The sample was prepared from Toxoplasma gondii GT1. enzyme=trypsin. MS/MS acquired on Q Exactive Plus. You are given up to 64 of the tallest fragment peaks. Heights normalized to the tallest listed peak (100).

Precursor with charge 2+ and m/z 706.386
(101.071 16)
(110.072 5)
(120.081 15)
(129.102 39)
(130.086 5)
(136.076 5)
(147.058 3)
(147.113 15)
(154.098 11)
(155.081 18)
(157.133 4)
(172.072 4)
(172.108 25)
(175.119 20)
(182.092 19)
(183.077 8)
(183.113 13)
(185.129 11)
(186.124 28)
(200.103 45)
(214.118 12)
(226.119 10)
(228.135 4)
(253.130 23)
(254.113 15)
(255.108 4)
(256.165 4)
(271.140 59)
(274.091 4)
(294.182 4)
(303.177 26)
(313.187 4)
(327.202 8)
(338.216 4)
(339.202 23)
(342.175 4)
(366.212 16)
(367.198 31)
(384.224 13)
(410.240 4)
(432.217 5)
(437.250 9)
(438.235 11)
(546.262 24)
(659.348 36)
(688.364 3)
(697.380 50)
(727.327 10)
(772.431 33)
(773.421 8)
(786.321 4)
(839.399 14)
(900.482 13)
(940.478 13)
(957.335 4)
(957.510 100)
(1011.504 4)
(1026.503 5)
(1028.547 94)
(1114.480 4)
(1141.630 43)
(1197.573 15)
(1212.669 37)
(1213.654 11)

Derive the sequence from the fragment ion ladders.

Precursor m/z 706.386 at 2+ works out to 1410.757 Da neutral mass.

Here is the y series, read from the C-terminus and starting from water plus a proton (19.018):
y1 175.119: +156.101 = R
y2 303.177: +128.058 = Q
y3 432.217: +129.040 = E
y4 546.262: +114.045 = N
y5 659.348: +113.086 = L/I
y6 772.431: +113.083 = L/I
y7 900.482: +128.051 = Q
y8 957.510: +57.028 = G
y9 1028.547: +71.037 = A
y10 1141.630: +113.083 = L/I
y11 1212.669: +71.039 = A
From: last y ion; to: whole peptide (MH+); difference: 199.10 = a gap that may be A + Q (this step gives no order)

Here is the b series, read from the N-terminus and starting from a proton (1.007):
b2 200.103: +199.096 = a gap that may be A + Q (this step gives no order)
b3 271.140: +71.037 = A
b4 384.224: +113.084 = L/I

That gives <199.096>ALAGQLLNEQR; these steps do not settle the rest. L = Leu or Ile.

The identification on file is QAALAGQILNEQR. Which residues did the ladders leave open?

The gap of 199.096 is QA, calculated 199.096.
The whole peptide comes to 1410.758 Da, against 1410.757 measured.

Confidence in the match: 99%
Fragment assignments: y1 175.119, y2 303.177, y3 432.217, y4 546.262, y5 659.348, y6 772.431, y7 900.482, y8 957.510, y9 1028.547, y10 1141.630, y11 1212.669, b2 200.103, b3 271.140, b4 384.224, y8-NH3 940.478, b2-H2O 182.092, b2-NH3 183.077, b3-H2O 253.130, b3-NH3 254.113, b4-H2O 366.212, b4-NH3 367.198, b5-H2O 437.250, b5-NH3 438.235, a1 101.071, a2 172.108, precursor-H2O 2+ 697.380, int. AL-CO 157.133, int. AL 185.129, int. LN 228.135, int. AAL 256.165, int. ALAG 313.187, int. AALA 327.202